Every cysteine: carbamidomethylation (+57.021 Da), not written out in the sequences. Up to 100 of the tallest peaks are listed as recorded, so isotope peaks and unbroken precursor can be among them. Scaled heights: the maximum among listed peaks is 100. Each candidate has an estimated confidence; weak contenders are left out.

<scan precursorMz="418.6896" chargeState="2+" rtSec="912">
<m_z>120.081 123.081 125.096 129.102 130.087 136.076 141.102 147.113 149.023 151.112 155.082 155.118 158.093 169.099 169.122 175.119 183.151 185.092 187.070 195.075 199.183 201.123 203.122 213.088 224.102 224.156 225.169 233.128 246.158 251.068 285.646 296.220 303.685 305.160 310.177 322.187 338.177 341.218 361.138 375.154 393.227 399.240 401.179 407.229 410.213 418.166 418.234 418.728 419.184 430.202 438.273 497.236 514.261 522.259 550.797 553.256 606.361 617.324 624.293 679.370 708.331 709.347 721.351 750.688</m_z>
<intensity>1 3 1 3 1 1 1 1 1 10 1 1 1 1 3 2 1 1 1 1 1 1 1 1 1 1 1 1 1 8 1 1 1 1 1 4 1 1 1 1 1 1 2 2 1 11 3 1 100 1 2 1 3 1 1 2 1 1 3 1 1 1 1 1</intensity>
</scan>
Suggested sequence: DPACFAR - 0.99
Mods: only the fixed ones
Formula: C35H53N11O11S
Monoisotopic mass: 835.3647 Da
Error: -0.0 ppm
Cleavages seen: 6 of 6
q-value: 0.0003
Protein: Somatomedin-B and thrombospondin type-1 domain-containing protein (SBSPON, Q8IVN8)
Organism: Homo sapiens
Measured neutral mass: 835.365 Da
Order not shown by the fragments: none
Assigned peaks: immonium F at 120.081, y1-NH3 at 158.093, y1 at 175.119, a2 at 185.092, b2-H2O at 195.075, b2 at 213.088, y2 at 246.158, y3 at 393.227, y4 at 553.256, y5 at 624.293, y6 at 721.351

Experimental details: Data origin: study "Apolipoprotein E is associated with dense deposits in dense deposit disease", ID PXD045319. Sample organism: Homo sapiens. Sample details: material: laser-microdissected glomeruli (FFPE kidney biopsy). The proteins were cleaved with trypsin.